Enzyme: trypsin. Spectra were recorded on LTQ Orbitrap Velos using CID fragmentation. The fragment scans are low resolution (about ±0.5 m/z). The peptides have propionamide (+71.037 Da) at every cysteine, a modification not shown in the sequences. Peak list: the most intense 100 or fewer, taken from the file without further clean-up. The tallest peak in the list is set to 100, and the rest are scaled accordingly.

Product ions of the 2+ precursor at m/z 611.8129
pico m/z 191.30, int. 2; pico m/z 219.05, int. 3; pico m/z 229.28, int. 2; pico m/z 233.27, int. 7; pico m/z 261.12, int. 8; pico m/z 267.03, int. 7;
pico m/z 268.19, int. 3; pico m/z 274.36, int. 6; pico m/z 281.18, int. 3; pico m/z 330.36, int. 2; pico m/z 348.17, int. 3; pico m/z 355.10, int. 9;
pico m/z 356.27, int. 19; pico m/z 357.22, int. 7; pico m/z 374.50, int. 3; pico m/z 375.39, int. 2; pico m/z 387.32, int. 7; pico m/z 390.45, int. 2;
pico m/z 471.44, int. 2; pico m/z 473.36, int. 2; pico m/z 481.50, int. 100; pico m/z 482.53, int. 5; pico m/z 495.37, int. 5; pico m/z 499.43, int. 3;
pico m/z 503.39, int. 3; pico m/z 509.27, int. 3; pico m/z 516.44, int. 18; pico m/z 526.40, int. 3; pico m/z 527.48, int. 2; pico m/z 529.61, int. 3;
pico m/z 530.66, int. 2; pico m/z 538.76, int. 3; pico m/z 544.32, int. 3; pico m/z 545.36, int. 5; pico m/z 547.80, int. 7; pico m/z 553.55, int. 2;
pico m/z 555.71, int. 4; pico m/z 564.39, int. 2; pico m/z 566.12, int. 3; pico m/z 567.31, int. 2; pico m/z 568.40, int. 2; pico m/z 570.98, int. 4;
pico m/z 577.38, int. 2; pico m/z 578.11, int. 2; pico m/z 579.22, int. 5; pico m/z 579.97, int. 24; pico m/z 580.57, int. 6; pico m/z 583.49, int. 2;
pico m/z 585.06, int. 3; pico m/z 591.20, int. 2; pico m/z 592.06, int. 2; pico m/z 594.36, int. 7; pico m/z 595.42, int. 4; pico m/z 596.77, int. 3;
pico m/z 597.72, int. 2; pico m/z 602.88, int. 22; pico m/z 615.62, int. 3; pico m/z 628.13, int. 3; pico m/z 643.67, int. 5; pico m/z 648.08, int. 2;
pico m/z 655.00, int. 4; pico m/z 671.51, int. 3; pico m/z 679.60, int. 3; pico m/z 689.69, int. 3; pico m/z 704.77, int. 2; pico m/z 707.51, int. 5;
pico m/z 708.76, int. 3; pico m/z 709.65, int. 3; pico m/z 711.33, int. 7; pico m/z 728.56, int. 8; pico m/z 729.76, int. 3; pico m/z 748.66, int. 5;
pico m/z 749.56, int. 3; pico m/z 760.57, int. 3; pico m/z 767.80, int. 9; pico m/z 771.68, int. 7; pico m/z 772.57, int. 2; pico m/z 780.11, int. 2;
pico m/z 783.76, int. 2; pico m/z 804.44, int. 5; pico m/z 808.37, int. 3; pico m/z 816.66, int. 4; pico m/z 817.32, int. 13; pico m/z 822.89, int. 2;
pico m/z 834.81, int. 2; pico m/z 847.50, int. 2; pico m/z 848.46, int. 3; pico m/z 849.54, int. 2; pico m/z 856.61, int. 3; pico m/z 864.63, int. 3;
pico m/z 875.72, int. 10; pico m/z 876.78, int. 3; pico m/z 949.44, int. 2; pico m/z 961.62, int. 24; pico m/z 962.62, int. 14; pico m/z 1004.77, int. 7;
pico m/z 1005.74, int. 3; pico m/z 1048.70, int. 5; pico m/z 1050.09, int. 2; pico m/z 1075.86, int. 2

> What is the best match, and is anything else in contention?
M[Oxidation]AEM[Oxidation]LVELVR (secure, 99%)

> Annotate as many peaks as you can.
mz,ion
274.36,y2
387.32,y3
516.44,y4
728.56,y6
875.72,y7
1004.77,y8
348.17,b3
495.37,b4
707.51,b6
1048.70,b9
191.30,a2
602.88,precursor-18^2
876.78,y7 13C
1005.74,y8 13C

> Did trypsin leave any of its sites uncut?
None present.

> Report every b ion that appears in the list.
b3, b4, b6 and b9.

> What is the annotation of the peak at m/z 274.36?
The peak at m/z 274.36 is the ion y2, which here means the last 2 residues (VR), charge 1+.